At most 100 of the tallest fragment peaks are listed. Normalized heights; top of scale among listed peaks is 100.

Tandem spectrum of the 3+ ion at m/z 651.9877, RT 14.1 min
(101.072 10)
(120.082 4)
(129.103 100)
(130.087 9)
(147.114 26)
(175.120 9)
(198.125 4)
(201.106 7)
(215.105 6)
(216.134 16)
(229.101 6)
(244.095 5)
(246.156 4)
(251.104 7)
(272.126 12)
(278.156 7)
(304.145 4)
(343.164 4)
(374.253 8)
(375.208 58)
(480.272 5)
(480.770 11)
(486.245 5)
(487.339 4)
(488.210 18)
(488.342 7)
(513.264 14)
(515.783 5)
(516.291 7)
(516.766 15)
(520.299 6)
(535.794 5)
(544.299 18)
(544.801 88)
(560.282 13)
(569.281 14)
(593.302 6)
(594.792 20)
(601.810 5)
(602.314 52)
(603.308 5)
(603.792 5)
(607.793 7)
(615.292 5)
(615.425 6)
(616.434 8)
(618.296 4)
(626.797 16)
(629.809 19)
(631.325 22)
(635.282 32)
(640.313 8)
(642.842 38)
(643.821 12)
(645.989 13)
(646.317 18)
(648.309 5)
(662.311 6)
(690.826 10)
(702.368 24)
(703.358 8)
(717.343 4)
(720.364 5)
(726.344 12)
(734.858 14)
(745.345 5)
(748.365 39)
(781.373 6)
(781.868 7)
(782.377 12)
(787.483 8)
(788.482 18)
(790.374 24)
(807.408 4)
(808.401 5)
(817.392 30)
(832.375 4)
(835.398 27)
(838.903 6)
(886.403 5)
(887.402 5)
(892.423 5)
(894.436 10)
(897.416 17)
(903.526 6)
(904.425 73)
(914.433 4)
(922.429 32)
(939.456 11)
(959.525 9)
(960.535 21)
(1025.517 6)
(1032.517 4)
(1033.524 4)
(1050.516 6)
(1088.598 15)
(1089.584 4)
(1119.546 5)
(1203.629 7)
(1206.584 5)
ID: TRDDFLSSKSDAGAQPMK
Confidence in the match: very strong, 99%
Elemental formula: C81H132N24O30S
Bond coverage: 14 of 17
Stretches of unproven order: T1-D4
Assignments:
147.114  y1
278.156  y2
375.208  y3
631.325  y6
702.368  y7
817.392  y8
904.425  y9
1032.517  y10
516.766  y10^2
1119.546  y11
560.282  y11^2
1206.584  y12
603.792  y12^2
488.210  b4
635.282  b5
748.365  b6
835.398  b7
922.429  b8
1050.516  b9
569.281  b10^2
626.797  b11^2
662.311  b12^2
690.826  b13^2
726.344  b14^2
790.374  b15^2
838.903  b16^2
129.103  y1-H2O
130.087  y1-NH3
486.245  y4-NH3
886.403  y9-H2O
887.402  y9-NH3
594.792  y12-H2O^2
782.377  y15-H2O^2
717.343  b14-H2O^2
781.373  b15-H2O^2
781.868  b15-NH3^2
807.408  a7
894.436  a8
645.989  p-H2O^3
646.317  p-NH3^3
198.125  int. SK-H2O
201.106  int. PM-CO
216.134  int. SK
229.101  int. PM
244.095  int. DAG
101.072  imm Q
120.082  imm F
1033.524  y10 13C

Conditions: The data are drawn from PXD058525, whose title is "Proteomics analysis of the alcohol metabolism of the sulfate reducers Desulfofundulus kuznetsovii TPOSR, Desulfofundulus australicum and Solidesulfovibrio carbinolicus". Experimental condition: material: cells; genotype: wild type; treatment: electron donor: ethanol; dose: 20 mM; medium: sulfate basal medium with cobalt and vitamin B12; time: mid-exponential phase. The proteins underwent trypsin digestion. MS instrument: Orbitrap Exploris 480 | fragmentation: HCD.